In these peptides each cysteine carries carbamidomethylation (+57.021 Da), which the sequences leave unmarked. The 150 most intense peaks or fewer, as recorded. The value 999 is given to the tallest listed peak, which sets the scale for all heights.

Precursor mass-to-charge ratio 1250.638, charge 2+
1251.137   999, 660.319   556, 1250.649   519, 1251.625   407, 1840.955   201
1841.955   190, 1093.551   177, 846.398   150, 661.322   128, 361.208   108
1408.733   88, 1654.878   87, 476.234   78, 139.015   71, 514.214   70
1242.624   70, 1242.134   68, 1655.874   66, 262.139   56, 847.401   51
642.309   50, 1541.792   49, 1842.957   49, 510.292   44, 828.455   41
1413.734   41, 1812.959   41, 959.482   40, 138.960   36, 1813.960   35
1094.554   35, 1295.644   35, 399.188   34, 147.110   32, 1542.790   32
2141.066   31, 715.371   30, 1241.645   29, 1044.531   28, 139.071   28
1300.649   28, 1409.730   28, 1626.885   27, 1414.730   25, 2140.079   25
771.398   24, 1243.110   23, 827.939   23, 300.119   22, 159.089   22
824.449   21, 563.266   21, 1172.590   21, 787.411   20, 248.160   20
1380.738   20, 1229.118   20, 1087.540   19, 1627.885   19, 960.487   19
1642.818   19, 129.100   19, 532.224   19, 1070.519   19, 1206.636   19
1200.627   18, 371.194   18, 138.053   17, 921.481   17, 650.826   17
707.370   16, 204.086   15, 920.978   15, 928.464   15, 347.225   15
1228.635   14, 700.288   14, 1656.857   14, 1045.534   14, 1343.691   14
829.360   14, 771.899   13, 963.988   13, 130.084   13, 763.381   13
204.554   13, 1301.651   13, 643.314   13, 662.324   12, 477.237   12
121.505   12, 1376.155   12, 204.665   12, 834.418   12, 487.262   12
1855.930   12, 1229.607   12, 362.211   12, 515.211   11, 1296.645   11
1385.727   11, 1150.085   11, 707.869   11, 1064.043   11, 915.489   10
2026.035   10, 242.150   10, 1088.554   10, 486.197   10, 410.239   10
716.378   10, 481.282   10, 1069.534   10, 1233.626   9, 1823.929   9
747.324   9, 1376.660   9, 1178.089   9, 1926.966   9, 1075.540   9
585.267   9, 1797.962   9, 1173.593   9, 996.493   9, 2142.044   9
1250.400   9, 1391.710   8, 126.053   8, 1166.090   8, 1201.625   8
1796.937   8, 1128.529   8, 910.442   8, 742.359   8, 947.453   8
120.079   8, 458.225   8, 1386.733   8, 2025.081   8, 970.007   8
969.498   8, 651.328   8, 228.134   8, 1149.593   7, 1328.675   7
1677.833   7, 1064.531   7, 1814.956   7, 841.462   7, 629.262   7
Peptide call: TTGARVELSEQQLQLWPSDVDK (secure)
Mods: none
Formula: C108H174N30O38
Monoisotopic mass: 2499.2605 Da
Share of listed intensity explained: 47%
Bond coverage: 17 of 21
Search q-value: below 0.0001
Protein: 2',3'-cyclic-nucleotide 3'-phosphodiesterase (CNP, P09543)
Species: Homo sapiens
Observed mass: 2499.261 Da
Residues whose order the peaks leave open: G3-R5, V6-E7
Assigned peaks: {"130.084": "y1-NH3", "147.110": "y1", "159.089": "W immonium", "242.150": "internal-QL", "262.139": "y2", "300.119": "internal-PSD", "361.208": "y3", "362.211": "y3 isotope", "399.188": "internal-PSDV", "458.225": "y4-H2O", "476.234": "y4", "477.237": "y4 isotope", "486.197": "internal-WPSD", "487.262": "b5", "514.214": "internal-PSDVD", "563.266": "y5", "642.309": "y6-H2O", "643.314": "y6-H2O isotope", "650.826": "b12++", "651.328": "b12++ isotope", "660.319": "y6", "661.322": "y6 isotope", "662.324": "y6 2nd isotope", "707.370": "b13++", "707.869": "b13++ isotope", "715.371": "b7", "716.378": "b7 isotope", "771.398": "b14++", "771.899": "b14++ isotope", "827.939": "b15++", "828.455": "b8", "846.398": "y7", "847.401": "y7 isotope", "915.489": "b9", "920.978": "b16++", "921.481": "b16++ isotope", "959.482": "y8", "960.487": "y8 isotope", "969.498": "b17++", "970.007": "b17++ isotope", "1044.531": "b10", "1045.534": "b10 isotope", "1069.534": "y9-H2O", "1087.540": "y9", "1149.593": "y20++", "1150.085": "y20++ isotope", "1172.590": "b11", "1173.593": "b11 isotope", "1200.627": "y10", "1201.625": "y10 isotope", "1242.134": "parent-NH3++", "1300.649": "b12", "1301.651": "b12 isotope", "1328.675": "y11", "1413.734": "b13", "1414.730": "b13 isotope", "1541.792": "b14", "1542.790": "b14 isotope", "1626.885": "a15", "1627.885": "a15 isotope", "1654.878": "b15", "1655.874": "b15 isotope", "1812.959": "a16", "1813.960": "a16 isotope", "1814.956": "a16 2nd isotope", "1823.929": "b16-NH3", "1840.955": "b16", "1841.955": "b16 isotope", "1842.957": "b16 2nd isotope", "2140.079": "b19", "2141.066": "b19 isotope"}

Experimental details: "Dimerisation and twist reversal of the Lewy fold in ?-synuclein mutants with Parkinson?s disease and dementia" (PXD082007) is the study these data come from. The sample comes from Homo sapiens. Recorded for this sample: material: brain; extract: sarkosyl-insoluble fraction; clinical group: Parkinson's disease; method: label-free LC-MS/MS, Q Exactive Plus. Peptides were produced with trypsin as the protease. Tandem mass spectra were obtained by HCD.